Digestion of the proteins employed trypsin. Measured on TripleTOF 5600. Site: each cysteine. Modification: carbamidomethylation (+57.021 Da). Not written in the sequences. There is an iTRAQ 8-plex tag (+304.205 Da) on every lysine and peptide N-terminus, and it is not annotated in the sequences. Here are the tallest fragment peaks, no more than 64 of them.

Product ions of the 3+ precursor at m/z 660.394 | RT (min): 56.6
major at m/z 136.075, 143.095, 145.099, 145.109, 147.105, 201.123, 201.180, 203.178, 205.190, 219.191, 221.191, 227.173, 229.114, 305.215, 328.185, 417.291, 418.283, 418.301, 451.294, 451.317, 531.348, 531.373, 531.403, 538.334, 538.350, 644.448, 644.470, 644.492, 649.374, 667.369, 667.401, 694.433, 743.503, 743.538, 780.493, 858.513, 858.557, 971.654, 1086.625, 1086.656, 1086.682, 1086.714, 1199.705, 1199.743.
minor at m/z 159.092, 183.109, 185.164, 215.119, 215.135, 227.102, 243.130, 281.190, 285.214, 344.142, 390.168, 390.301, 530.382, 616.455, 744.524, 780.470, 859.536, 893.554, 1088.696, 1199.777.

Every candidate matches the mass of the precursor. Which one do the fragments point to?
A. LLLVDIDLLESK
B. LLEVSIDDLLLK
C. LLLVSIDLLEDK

Final answer: A, LLLVDIDLLESK.

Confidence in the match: 99%
Ions assigned: 451.317 = y_1, 538.350 = y_2, 667.401 = y_3, 780.470 = y_4, 893.554 = y_5, 418.301 = b_1, 531.373 = b_2, 644.470 = b_3, 743.538 = b_4, 858.557 = b_5, 971.654 = b_6, 1086.682 = b_7, 1199.743 = b_8, 649.374 = y_3-H2O, 390.301 = a_1, 328.185 = int. LVD, 305.215 = whole tag